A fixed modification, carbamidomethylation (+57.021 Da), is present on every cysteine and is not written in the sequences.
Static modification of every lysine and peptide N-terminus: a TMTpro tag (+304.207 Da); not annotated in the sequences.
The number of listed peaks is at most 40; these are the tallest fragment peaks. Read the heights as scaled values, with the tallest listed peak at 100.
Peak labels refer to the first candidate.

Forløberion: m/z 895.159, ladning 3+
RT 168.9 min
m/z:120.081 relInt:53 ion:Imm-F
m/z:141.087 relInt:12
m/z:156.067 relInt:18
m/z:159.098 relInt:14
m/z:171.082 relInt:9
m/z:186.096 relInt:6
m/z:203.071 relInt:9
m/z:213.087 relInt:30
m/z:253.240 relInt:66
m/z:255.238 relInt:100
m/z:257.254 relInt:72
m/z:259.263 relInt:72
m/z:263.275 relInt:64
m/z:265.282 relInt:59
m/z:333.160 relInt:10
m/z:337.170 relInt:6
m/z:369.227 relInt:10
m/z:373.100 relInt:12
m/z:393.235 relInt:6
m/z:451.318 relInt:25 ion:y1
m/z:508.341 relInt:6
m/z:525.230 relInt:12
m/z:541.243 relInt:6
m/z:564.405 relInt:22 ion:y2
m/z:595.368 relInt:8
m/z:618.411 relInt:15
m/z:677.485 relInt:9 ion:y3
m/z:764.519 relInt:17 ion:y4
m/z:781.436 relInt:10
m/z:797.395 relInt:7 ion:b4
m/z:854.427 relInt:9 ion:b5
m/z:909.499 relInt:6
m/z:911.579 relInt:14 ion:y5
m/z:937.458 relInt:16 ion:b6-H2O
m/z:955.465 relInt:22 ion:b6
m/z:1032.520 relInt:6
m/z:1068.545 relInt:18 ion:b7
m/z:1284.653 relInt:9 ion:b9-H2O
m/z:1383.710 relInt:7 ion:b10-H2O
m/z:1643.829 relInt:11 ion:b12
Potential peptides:
  DFTEGTLFSVNQEFSLIK (99%)
Modified residues: only the fixed ones
Bonds covered: 10 of 17
Neutral mass: 2682.455 Da
Order not fixed by the main ion series: D1-E4, F8-Q12

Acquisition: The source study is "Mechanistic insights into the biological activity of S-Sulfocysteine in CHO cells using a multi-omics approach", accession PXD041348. The sample derives from Cricetulus griseus. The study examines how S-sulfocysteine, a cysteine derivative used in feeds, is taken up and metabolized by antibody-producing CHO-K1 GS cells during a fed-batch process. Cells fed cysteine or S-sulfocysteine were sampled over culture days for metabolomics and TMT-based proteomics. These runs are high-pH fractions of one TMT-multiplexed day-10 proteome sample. The protease used was trypsin. The data come from timsTOF Pro.